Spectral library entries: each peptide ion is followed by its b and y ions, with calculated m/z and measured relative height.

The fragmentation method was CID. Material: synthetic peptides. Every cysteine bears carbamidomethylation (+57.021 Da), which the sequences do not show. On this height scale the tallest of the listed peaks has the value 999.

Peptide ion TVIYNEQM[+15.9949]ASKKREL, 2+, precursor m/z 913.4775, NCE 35
314.207 106 b3
417.246 606 y3
477.271 11 b4
545.341 383 y4
553.803 42 y9²⁺
591.314 42 b5
618.324 21 y10²⁺
673.436 468 y5
675.346 170 y11²⁺
720.356 96 b6
756.877 733 y12²⁺
760.468 521 y6
783.409 489 b13²⁺
813.419 999 y13²⁺
831.505 383 y7
847.930 425 b14²⁺
848.415 159 b7
978.540 106 y8
995.450 42 b8
1066.487 42 b9
1106.599 425 y9
1153.519 74 b10
1235.641 149 y10
1281.614 85 b11
1349.684 276 y11
1409.709 276 b12
1512.748 276 y12

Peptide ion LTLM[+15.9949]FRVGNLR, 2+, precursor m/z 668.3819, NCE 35
215.139 94 b2
288.203 156 y2
328.223 31 b3
357.722 125 y6²⁺
402.246 125 y3
431.256 406 y7²⁺
439.252 62 b7²⁺
459.267 656 y4
475.258 94 b4
504.774 125 y8²⁺
524.784 125 b9²⁺
558.336 999 y5
561.316 250 y9²⁺
581.326 125 b10²⁺
611.840 156 y10²⁺
622.327 125 b5
714.437 250 y6
778.428 531 b6
861.505 62 y7
877.496 219 b7
934.518 62 b8
1048.561 281 b9
1161.645 687 b10

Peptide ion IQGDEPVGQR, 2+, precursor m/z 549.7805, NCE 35
175.119 20 y1
242.150 210 b2
299.171 20 b3
343.185 10 y6²⁺
360.199 120 y3
414.198 70 b4
459.267 10 y4
493.239 170 y9²⁺
543.241 40 b5
556.320 230 y5
685.363 150 y6
739.362 50 b7
800.390 50 y7
857.411 999 y8
924.442 20 b9
985.470 10 y9

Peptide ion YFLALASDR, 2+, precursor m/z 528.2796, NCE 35
311.139 579 b2
373.214 40 y7²⁺
377.178 380 y3
424.223 320 b3
446.748 10 y8²⁺
448.215 859 y4
495.260 330 b4
561.299 639 y5
608.344 420 b5
632.336 679 y6
679.381 270 b6
745.420 999 y7
766.413 40 b7
881.440 20 b8
892.489 40 y8

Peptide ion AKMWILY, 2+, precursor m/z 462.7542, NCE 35
182.081 490 y1
200.139 110 b2
295.165 280 y2
331.180 50 b3
372.217 120 b6²⁺
408.249 160 y3
517.259 190 b4
594.329 60 y4
630.343 290 b5
725.369 250 y5
743.427 999 b6

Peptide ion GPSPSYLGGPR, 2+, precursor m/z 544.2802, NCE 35
242.114 245 b3
272.172 38 y2
329.193 75 y3
386.215 283 y4
423.727 905 y8²⁺
426.198 19 b5
467.243 358 y9²⁺
499.299 170 y5
515.769 57 y10²⁺
589.262 38 b6
662.362 170 y6
702.346 94 b7
749.394 113 y7
759.367 38 b8
846.447 999 y8
933.479 264 y9

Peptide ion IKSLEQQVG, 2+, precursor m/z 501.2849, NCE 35
175.108 50 y2
242.186 140 b2
286.176 20 b5²⁺
303.166 50 y3
329.218 20 b3
414.235 240 b7²⁺
431.225 130 y4
442.302 220 b4
444.743 50 y8²⁺
463.769 999 b8²⁺
560.267 40 y5
571.345 200 b5
673.352 10 y6
699.404 110 b6
760.384 210 y7
827.462 290 b7
888.479 30 y8

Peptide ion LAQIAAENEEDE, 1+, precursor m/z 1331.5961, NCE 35
497.308 120 b5
521.173 40 y4
568.345 190 b6
635.216 60 y5
697.388 529 b7
764.258 140 y6
811.431 230 b8
835.295 430 y7
906.332 480 y8
940.473 879 b9
1019.416 300 y9
1069.516 869 b10
1147.475 320 y10
1184.543 999 b11
1218.512 20 y11

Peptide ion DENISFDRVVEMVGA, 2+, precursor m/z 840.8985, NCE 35
246.145 20 y3
377.185 20 y4
430.737 20 y8²⁺
489.220 10 b8²⁺
506.228 40 y5
559.236 60 b5
605.296 30 y6
652.810 150 b11²⁺
661.842 20 y12²⁺
704.365 70 y7
706.304 30 b6
718.864 879 y13²⁺
767.864 949 b13²⁺
783.385 110 y14²⁺
796.375 999 b14²⁺
821.331 10 b7
860.466 20 y8
975.493 20 y9
977.432 20 b8
1076.501 60 b9
1122.561 70 y10
1175.569 120 b10
1209.593 30 y11
1304.612 80 b11
1435.652 70 b12
1436.720 30 y13
1534.721 20 b13

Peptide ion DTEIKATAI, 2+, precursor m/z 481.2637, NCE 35
203.139 189 y2
217.082 358 b2
304.187 38 y3
329.674 75 b6²⁺
346.124 339 b3
373.226 132 y7²⁺
375.224 113 y4
380.198 19 b7²⁺
415.716 320 b8²⁺
423.750 132 y8²⁺
459.209 565 b4
503.319 829 y5
587.304 94 b5
616.403 886 y6
658.341 57 b6
745.445 999 y7
759.388 320 b7
830.425 698 b8

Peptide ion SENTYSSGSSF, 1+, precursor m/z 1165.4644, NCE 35
397.172 64 y4
432.173 64 b4
484.204 81 y5
571.236 838 y6
595.236 290 b5
682.268 322 b6
734.299 951 y7
769.300 274 b7
826.321 403 b8
835.347 210 y8
913.353 999 b9
949.390 370 y9
1000.385 999 b10
1078.432 64 y10

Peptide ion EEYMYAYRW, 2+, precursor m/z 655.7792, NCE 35
205.097 100 y1
259.092 60 b2
361.198 370 y2
422.156 100 b3
445.205 20 y6²⁺
524.262 559 y3
526.737 110 y7²⁺
553.196 170 b4
591.258 10 y8²⁺
595.299 999 y4
716.260 80 b5
758.362 829 y5
787.297 90 b6
889.403 180 y6
950.360 60 b7
1052.466 170 y7
1106.461 260 b8

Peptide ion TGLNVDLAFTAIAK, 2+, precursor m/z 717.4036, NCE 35
218.150 30 y2
272.160 40 b3
331.234 40 y3
386.203 80 b4
402.271 60 y4
485.272 220 b5
503.319 120 y5
600.299 90 b6
638.369 70 y12²⁺
650.387 290 y6
721.424 50 y7
784.420 80 b8
834.508 230 y8
931.488 50 b9
949.535 999 y9
1032.536 30 b10
1048.604 230 y10
1103.573 20 b11
1162.647 230 y11
1216.657 50 b12
1287.694 20 b13

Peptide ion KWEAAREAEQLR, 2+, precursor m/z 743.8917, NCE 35
288.203 70 y2
315.182 70 b2
371.703 50 b6²⁺
373.196 20 y6²⁺
416.262 599 y3
436.225 30 b7²⁺
444.224 80 b3
451.246 30 y7²⁺
471.743 20 b8²⁺
486.765 90 y8²⁺
515.261 60 b4
522.283 989 y9²⁺
536.265 60 b9²⁺
545.304 80 y4
586.298 240 b5
600.294 509 b10²⁺
616.341 669 y5
656.836 280 b11²⁺
679.844 400 y11²⁺
745.384 40 y6
871.442 350 b7
901.485 30 y7
942.479 120 b8
972.522 30 y8
1043.559 160 y9
1071.522 999 b9
1172.602 30 y10
1199.580 220 b10
1312.664 450 b11